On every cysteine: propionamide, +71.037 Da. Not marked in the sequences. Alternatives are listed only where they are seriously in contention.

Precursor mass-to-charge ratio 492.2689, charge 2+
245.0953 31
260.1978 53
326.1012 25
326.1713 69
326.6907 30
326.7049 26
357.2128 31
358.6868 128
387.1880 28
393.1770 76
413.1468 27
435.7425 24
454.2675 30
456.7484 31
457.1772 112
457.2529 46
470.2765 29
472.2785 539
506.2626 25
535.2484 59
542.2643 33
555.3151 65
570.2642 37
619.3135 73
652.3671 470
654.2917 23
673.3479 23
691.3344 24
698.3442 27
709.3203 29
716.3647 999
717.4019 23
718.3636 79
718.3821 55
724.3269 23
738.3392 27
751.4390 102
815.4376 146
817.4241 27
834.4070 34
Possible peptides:
1) APVPM[Oxidation]PDLK	secure
PTMs: oxidation on M5; Elemental formula: C44H74N10O13S; Error: +7.6 ppm; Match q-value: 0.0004; Neutral mass: 982.523 Da; Residues the ladder does not order: P6-D7, L8-K9
Fragment assignments:
m/z 260.1978: y2 +LK
m/z 472.2785: y4 +PD
m/z 619.3135: y5 +M[Oxidation]
m/z 716.3647: y6 +P
m/z 358.6868: y6^2
m/z 815.4376: y7 +V
m/z 456.7484: y8^2 +P
m/z 357.2128: y3-H2O
m/z 454.2675: y4-H2O
m/z 555.3151: y5-CH4SO
m/z 652.3671: y6-CH4SO
m/z 326.6907: y6-CH4SO^2
m/z 751.4390: y7-CH4SO
m/z 245.0953: int(PM[Oxidation])
m/z 326.1713: int(PDL)
m/z 457.1772: int(PM[Oxidation]PD)
m/z 570.2642: int(PM[Oxidation]PDL)

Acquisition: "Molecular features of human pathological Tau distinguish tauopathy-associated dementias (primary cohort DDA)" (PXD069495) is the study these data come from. Material from Homo sapiens was analysed. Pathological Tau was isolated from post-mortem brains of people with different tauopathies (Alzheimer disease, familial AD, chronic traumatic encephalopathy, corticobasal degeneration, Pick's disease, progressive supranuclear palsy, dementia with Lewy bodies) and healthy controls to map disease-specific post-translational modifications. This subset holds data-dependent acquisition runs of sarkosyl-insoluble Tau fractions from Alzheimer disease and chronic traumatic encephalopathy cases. Sample conditions: material: cerebral cortex; clinical group: Alzheimer disease; extract: sarkosyl-insoluble fraction. The enzyme used for digestion was trypsin. Measured on timsTOF Pro.